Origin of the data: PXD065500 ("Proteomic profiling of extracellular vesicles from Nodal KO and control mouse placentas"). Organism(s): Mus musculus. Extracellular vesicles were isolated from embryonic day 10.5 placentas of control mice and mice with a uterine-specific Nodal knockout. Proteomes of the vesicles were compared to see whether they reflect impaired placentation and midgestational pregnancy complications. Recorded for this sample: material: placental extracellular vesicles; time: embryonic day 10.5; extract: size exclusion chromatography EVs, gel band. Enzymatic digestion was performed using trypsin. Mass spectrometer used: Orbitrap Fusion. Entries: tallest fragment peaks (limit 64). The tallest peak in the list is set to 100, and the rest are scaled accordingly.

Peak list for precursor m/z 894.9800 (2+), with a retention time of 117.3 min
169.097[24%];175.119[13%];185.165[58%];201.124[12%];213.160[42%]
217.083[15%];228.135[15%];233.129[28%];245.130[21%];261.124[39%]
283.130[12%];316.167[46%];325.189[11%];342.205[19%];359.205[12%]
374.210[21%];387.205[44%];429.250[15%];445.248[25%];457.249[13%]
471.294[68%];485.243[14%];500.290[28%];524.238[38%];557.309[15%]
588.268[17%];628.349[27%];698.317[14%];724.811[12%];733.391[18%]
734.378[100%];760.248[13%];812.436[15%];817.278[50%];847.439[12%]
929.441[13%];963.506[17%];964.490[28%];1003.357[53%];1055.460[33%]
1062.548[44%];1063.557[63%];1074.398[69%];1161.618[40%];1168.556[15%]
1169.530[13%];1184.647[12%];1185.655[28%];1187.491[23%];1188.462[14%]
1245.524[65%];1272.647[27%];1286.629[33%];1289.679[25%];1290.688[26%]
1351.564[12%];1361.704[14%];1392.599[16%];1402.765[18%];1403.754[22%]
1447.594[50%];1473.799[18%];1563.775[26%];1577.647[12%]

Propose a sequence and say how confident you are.
APFALQVNTLPLN(+0.98)FDK (0.90)

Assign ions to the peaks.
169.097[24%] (b2);175.119[13%] (n/a);185.165[58%] (n/a);201.124[12%] (n/a);213.160[42%] (n/a)
217.083[15%] (n/a);228.135[15%] (n/a);233.129[28%] (n/a);245.130[21%] (n/a);261.124[39%] (n/a)
283.130[12%] (n/a);316.167[46%] (b3);325.189[11%] (n/a);342.205[19%] (n/a);359.205[12%] (a4)
374.210[21%] (n/a);387.205[44%] (b4);429.250[15%] (int(PFAL));445.248[25%] (n/a);457.249[13%] (n/a)
471.294[68%] (n/a);485.243[14%] (n/a);500.290[28%] (b5);524.238[38%] (y4);557.309[15%] (int(PFALQ))
588.268[17%] (int(PLN(+0.98)FD));628.349[27%] (b6);698.317[14%] (n/a);724.811[12%] (n/a);733.391[18%] (n/a)
734.378[100%] (y6);760.248[13%] (n/a);812.436[15%] (n/a);817.278[50%] (n/a);847.439[12%] (n/a)
929.441[13%] (n/a);963.506[17%] (n/a);964.490[28%] (n/a);1003.357[53%] (n/a);1055.460[33%] (n/a)
1062.548[44%] (y9);1063.557[63%] (n/a);1074.398[69%] (n/a);1161.618[40%] (y10);1168.556[15%] (n/a)
1169.530[13%] (n/a);1184.647[12%] (n/a);1185.655[28%] (n/a);1187.491[23%] (n/a);1188.462[14%] (n/a)
1245.524[65%] (n/a);1272.647[27%] (y11-NH3);1286.629[33%] (n/a);1289.679[25%] (y11);1290.688[26%] (y11 isotope)
1351.564[12%] (n/a);1361.704[14%] (n/a);1392.599[16%] (n/a);1402.765[18%] (y12);1403.754[22%] (y12 isotope)
1447.594[50%] (n/a);1473.799[18%] (y13);1563.775[26%] (n/a);1577.647[12%] (n/a)

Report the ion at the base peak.
The peak at m/z 734.378 belongs to y6, i.e. the last 6 residues (PLNFDK), charge 1+.

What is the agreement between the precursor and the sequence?
m/z (calc) = 894.9802; error = -0.2 ppm.

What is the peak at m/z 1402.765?
The ion observed at m/z 1402.765 is y12. It represents the last 12 residues (LQVNTLPLNFDK), charge 1+.